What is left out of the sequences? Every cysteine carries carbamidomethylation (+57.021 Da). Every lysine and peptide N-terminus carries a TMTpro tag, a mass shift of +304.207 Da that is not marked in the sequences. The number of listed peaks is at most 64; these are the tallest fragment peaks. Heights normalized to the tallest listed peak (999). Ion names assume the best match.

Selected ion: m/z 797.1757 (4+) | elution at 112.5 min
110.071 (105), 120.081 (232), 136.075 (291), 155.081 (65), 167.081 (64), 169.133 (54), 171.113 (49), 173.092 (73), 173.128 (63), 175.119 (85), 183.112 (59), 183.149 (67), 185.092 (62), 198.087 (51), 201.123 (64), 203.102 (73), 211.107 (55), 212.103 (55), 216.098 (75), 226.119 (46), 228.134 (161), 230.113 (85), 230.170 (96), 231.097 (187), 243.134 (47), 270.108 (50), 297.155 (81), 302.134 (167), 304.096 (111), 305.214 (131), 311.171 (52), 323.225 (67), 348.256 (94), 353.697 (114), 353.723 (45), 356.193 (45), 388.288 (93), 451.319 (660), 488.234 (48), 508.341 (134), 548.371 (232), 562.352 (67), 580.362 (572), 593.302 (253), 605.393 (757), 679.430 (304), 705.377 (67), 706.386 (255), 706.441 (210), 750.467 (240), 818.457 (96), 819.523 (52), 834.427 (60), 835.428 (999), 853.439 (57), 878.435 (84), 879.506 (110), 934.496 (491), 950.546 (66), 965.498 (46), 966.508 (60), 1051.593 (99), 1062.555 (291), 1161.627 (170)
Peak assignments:
ion	m/z
y1 +K	451.319
y2 +E	580.362
y3 +V	679.430
y4 +A	750.467
y5 +E	879.506
y6 +A	950.546
y7 +T	1051.593
b3 +AGC	593.302
b4 +I	706.386
b5 +E	835.428
b6 +V	934.496
b7 +Q	1062.555
b8 +V	1161.627
y2-H2O	562.352
a1	348.256
int(TA-H2O)	155.081
int(AV)	171.113
int(TA)	173.092
int(SL-CO)	173.128
int(SL-H2O)	183.112
int(TT-H2O)	185.092
int(QS-H2O)	198.087
int(SL)	201.123
int(TT)	203.102
int(TQ-H2O)	212.103
int(QS)	216.098
int(VQ)	228.134
int(TQ)	230.113
int(IE)	243.134
int(TAE)	302.134
int(QVQ)	356.193
intact tag	305.214
Suggested sequence: AGCIEVQVQSLDTTVTQTAEAVEK - very strong
Modifications: only the fixed ones; Chemical formula: C123[13C]14H231N31[15N]4O48S; Theoretical neutral mass: 3184.6783 Da; Error: -1.4 ppm; Matched intensity: 61%; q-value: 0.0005; Species: Rattus norvegicus; Precursor neutral mass: 3184.674 Da; Order not shown by the fragments: A1-C3, Q9-Q17

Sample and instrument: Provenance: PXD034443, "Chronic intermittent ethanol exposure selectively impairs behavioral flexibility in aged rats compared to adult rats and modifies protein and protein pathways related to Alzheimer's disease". organism=Rattus norvegicus. Sample conditions: material: hippocampus; time: aged (70 weeks old at start); extract: phosphopeptide enrichment; tmt mix: ethanol gavage and water gavage rats; fraction: 11. The protease used was trypsin. Instrument used: Q Exactive HF.